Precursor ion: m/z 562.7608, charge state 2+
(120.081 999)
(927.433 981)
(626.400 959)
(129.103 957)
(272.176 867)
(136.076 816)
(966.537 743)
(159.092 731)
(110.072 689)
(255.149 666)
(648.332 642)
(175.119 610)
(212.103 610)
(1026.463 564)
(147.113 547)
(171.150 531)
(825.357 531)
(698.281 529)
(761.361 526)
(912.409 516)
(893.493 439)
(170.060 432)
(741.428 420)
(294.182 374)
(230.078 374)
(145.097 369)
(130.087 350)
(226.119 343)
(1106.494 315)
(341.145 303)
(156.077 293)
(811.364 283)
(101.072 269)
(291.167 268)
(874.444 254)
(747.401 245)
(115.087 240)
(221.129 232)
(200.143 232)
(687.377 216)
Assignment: WLNM(+15.99)C(+57.02)IGSK (prob. 50%); anything else (prob. 50%)
Precursor neutral mass: 1123.507 Da
Annotation:
* 147.113 = y1+
* 291.167 = y3+
* 825.357 = y7+
* 129.103 = y1-H2O+
* 130.087 = y1-NH3+
* 761.361 = y7-CH4SO+
* 874.444 = y8-CH4SO+
* 272.176 = a2+
* 159.092 = imm W

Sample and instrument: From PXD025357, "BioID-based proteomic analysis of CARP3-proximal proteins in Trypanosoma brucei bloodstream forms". Species of origin: Trypanosoma brucei. The sample: material: cells; time: bloodstream form. The enzyme used for digestion was trypsin. Spectrometer: Q Exactive. Where isotope peaks gave a fragment's charge, it was converted to its singly charged m/z.